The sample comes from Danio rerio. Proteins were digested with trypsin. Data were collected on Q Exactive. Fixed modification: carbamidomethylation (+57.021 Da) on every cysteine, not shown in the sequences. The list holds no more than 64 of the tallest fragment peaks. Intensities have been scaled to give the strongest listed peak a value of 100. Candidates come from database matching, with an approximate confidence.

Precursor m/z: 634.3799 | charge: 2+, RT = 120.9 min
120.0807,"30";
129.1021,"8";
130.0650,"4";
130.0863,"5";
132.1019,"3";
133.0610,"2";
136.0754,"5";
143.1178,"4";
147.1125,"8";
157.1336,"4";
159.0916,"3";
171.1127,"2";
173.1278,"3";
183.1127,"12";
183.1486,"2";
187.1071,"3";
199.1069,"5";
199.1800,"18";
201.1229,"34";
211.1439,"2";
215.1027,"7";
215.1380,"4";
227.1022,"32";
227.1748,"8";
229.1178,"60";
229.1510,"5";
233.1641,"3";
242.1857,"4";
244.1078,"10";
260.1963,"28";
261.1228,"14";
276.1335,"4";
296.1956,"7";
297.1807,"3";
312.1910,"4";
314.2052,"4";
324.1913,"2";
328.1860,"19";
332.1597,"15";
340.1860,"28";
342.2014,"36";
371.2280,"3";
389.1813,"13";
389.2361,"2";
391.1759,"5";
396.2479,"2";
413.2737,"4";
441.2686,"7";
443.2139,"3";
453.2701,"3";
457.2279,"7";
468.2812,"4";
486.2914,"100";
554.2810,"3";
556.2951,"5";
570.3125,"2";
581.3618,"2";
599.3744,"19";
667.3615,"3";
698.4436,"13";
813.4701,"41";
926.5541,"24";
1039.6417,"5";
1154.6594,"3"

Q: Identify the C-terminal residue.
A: K, lysine.

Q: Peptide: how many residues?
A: 11 amino acid residues.

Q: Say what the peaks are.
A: y1 +K (147.11), y2 +I (260.20), y3 +E (389.24), y4 +P (486.29), y5 +L (599.37), y6 +V (698.44), y7 +D (813.47), y8 +L (926.55), y9 +I (1039.64), y10 +D (1154.66), b2 +LD (229.12), b3 +I (342.20), b5 +LD (570.31), y1-H2O (129.10), y1-NH3 (130.09), y2-H2O (242.19), y3-H2O (371.23), y4-H2O (468.28), y5-H2O (581.36), b3-H2O (324.19), a2 (201.12), a3 (314.21), int(LP-CO) (183.15), int(DV-CO) (187.11), int(PE-CO) (199.11), int(IL-CO) (199.18), int(LP) (211.14), int(DV) (215.10), int(PE) (227.10), int(IL) (227.17), int(LDV) (328.19), int(LPE) (340.19), int(ILDV) (441.27), int(LPEI) (453.27), int(DILD) (457.23)

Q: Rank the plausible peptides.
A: LDILDVLPEIK, 0.99

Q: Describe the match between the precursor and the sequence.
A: The mass error is +1.4 ppm, as the calculated m/z is 634.3790.

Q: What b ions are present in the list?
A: b2, b3 and b5.

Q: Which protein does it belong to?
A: Adenylosuccinate synthetase isozyme 2 (adss2, Q568F6), residues 362 to 372.